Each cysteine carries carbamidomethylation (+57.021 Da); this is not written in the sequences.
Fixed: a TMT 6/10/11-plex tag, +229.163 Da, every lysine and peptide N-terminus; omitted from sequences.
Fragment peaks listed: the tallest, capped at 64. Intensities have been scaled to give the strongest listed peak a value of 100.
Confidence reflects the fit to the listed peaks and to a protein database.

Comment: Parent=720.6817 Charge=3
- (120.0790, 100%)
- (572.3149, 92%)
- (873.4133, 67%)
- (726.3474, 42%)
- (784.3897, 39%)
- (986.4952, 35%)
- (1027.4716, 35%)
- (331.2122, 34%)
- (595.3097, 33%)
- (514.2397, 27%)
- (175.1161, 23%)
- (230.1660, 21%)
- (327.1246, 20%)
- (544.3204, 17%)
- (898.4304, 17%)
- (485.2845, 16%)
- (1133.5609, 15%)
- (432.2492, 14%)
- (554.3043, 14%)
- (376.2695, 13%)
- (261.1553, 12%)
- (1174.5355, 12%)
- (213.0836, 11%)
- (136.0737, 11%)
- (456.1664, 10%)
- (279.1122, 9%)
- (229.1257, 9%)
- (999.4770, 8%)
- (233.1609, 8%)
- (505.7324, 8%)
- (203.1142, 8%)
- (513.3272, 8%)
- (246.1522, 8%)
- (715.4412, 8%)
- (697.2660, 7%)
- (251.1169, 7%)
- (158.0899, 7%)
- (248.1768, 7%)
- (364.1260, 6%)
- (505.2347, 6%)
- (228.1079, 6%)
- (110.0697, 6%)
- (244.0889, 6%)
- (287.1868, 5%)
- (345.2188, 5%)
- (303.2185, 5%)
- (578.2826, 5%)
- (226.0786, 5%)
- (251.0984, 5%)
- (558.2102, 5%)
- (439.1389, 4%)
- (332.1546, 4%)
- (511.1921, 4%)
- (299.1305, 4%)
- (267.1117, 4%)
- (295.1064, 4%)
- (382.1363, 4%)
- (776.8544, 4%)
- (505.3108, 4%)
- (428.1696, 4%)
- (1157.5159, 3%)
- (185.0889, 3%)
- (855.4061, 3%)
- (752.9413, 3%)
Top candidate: TPGSPDNEFLFMYSVAR - secure, 99%
Modified residues: only the fixed ones | Elemental formula: C95[13C]4H147N22[15N]O29S | Monoisotopic mass: 2159.0560 Da | Mass error: -15.2 ppm | Share of listed intensity explained: 85% | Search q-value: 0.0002 | Source protein: E3 ubiquitin-protein ligase UBR3 (Ubr3, Q5U430) | Location: 1440-1456 | Protein's organism: Mus musculus | Residues the ladder does not order: P2-G3, P5-D6
Ion assignments:
- 120.08: imm. F
- 136.07: imm. Y
- 158.09: y1-NH3+
- 175.12: y1+
- 185.09: int(SP)
- 213.08: int(PD)
- 226.08: int(NE-H2O)
- 229.13: y2-NH3+
- 230.17: cleaved tag
- 233.16: int(FL-CO)
- 244.09: int(NE)
- 246.15: y2+
- 251.10: int(YS)
- 251.12: int(FM-CO)
- 261.16: int(FL)
- 267.11: int(MY-CO)
- 279.11: int(FM)
- 295.11: int(MY)
- 303.22: a1+
- 327.12: int(PDN)
- 331.21: b1+
- 345.22: y3+
- 364.13: int(MYS-H2O)
- 382.14: int(MYS)
- 432.25: y4+
- 456.17: int(PDNE)
- 485.28: b3+
- 544.32: a4+
- 554.30: b4-H2O+
- 572.31: b4+
- 578.28: y5-NH3+
- 595.31: y5+
- 726.35: y6+
- 784.39: b6+
- 855.41: y7-H2O+
- 873.41: y7+
- 898.43: b7+
- 986.50: y8+
- 999.48: a8+
- 1027.47: b8+
- 1133.56: y9+
- 1157.52: b9-NH3+
- 1174.54: b9+

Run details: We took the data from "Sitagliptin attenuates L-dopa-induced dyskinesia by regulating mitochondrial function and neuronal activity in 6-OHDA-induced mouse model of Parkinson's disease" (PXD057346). The sample was taken from Mus musculus. Conditions of this sample: run type: fraction series; material: striatum; mixed conditions: vehicle + L-dopa and sitagliptin + L-dopa; fraction: fraction 03. The digestion used trypsin. Note that the data were acquired on Orbitrap Exploris 240 with HCD fragmentation.